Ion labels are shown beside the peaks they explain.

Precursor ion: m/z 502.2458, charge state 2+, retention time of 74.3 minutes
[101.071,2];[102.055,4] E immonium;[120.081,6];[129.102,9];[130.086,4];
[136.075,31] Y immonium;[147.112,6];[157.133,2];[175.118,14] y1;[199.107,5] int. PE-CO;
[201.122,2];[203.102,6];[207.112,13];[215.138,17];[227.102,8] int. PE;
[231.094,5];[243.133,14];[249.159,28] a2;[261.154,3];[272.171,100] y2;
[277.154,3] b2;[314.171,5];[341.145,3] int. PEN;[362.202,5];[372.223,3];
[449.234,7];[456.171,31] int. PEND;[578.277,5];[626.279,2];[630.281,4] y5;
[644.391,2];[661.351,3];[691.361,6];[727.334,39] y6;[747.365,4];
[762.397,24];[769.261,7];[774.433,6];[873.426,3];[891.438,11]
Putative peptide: IYPENDPR (probable)
Modifications: none
Elemental formula: C44H66N12O15
Calculated monoisotopic mass: 1002.4771 Da
Error: -0.0 ppm
Intensity explained: 59%
Backbone bonds with an ion: 4 of 7
Organism: Vibrio cholerae

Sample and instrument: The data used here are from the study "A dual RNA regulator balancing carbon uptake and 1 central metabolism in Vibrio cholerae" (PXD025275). Sample from Vibrio cholerae O1 biovar El Tor str. N16961. The sample: material: cell lysate immunoprecipitate; genotype: wild type with SPA-tagged vcdP over-expression plasmid; treatment: anti-FLAG pull-down; medium: LB; time: mid-log phase. Proteins were digested with trypsin. The peptide ions were fragmented by HCD; the mass spectrometer was Q Exactive Plus.